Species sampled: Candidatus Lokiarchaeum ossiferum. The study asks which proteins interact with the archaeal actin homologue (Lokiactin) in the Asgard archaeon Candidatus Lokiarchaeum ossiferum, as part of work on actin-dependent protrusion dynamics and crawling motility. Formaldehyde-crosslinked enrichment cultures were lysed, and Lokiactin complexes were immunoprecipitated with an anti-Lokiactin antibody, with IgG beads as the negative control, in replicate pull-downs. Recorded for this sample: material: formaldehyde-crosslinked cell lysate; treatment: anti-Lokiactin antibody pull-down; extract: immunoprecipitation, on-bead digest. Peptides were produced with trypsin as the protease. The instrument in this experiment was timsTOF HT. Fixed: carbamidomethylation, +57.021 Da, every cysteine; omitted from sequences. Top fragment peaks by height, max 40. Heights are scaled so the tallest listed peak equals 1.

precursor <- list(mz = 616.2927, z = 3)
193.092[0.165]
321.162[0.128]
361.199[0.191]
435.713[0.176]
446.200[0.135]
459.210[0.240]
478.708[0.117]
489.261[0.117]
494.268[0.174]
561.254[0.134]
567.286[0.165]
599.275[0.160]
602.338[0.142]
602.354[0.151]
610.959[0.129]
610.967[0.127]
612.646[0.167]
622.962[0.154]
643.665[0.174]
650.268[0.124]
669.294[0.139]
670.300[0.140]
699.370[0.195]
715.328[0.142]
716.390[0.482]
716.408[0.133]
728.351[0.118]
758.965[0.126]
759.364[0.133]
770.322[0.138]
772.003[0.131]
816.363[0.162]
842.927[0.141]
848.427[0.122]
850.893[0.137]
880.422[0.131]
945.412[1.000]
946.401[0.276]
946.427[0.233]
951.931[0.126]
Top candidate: SYRDFFEWNIQDVK
Assignment confidence: 99%
Alternatives: nothing close
Modified residues: none | Chemical formula: C86H119N21O25 | Monoisotopic mass: 1845.8686 Da | Precursor mass error: -6.7 ppm | Matched intensity: 35% | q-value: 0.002 | Order not fixed by the main ion series: Y2-F5, Q11-V13
Interpreted peaks:
945.41  b7
716.39  y6
699.37  y6-NH3
816.36  b6
602.35  y5
669.29  b5
850.89  b13^2
880.42  y13^2
489.26  y4